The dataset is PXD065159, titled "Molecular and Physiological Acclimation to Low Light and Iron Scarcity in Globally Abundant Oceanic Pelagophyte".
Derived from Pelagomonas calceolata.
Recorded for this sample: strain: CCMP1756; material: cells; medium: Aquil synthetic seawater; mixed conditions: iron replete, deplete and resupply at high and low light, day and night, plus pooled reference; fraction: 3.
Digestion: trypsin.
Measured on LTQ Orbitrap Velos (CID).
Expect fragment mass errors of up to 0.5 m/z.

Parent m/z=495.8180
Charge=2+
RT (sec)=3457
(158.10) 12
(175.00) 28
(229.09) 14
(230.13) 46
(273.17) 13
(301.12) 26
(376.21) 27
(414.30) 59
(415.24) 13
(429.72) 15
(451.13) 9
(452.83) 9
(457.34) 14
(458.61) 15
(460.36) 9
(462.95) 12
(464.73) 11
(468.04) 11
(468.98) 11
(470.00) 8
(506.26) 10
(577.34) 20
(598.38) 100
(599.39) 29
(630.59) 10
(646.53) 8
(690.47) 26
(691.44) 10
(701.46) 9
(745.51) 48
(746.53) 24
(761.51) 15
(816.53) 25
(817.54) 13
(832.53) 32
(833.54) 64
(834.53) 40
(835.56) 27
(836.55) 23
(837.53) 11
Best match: [TMT6plex]-ALAIFAR
How sure: confident
Lower-ranked matches: -
Mods: a TMT 6/10/11-plex tag on the N-terminus | Calculated monoisotopic mass: 989.6225 Da | Precursor mass error: -1.1 ppm | Matched intensity: 56% | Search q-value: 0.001 | Protein: phosphoribosylaminoimidazolesuccinocarboxamide synthase (PECAL_4P22730, A0A8J2SXY4) | Location: 209-215
Ion assignments:
598.38	b4
414.30	b2
745.51	b5
599.39	b4 13C
175.00	y1
376.21	y3-NH3
690.47	y6
301.12	b1
816.53	b6
746.53	b5 13C
577.34	y5
457.34	a3
229.09	y2-NH3
817.54	b6 13C
273.17	a1
415.24	b2 13C
158.10	y1-NH3
506.26	y4
691.44	y6 13C